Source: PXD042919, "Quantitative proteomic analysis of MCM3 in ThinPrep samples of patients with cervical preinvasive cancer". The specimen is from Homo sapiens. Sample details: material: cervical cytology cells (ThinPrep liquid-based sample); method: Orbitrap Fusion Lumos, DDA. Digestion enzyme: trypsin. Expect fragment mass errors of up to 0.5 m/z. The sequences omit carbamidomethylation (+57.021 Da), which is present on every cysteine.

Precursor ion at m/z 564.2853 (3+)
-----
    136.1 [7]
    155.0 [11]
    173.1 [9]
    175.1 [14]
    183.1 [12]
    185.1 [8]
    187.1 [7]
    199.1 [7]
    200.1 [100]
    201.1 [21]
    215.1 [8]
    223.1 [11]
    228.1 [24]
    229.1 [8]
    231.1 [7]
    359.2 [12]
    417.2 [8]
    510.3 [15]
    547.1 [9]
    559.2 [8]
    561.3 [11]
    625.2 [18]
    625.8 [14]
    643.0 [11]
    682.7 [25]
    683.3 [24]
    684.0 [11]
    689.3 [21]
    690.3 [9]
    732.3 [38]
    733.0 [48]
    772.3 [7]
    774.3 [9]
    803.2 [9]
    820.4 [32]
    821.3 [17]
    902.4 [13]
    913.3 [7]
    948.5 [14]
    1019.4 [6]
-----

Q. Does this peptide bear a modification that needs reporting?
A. Nope.

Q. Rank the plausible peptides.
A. NIVDTEAKMQSDLAR (99%)

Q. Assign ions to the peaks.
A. 175.1: y1 | 200.1: a2 | 228.1: b2 | 359.2: y3 | 417.2: y11+++ | 510.3: y9++ | 561.3: y5 | 625.2: y11++ | 682.7: y12++ | 689.3: y6 | 690.3: y6 13C | 732.3: y13++ | 820.4: y7 | 821.3: y7 13C | 948.5: y8 | 1019.4: y9

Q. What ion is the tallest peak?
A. What appears at m/z 200.1 is a2, namely the first 2 residues (NI), charge 1+, minus CO.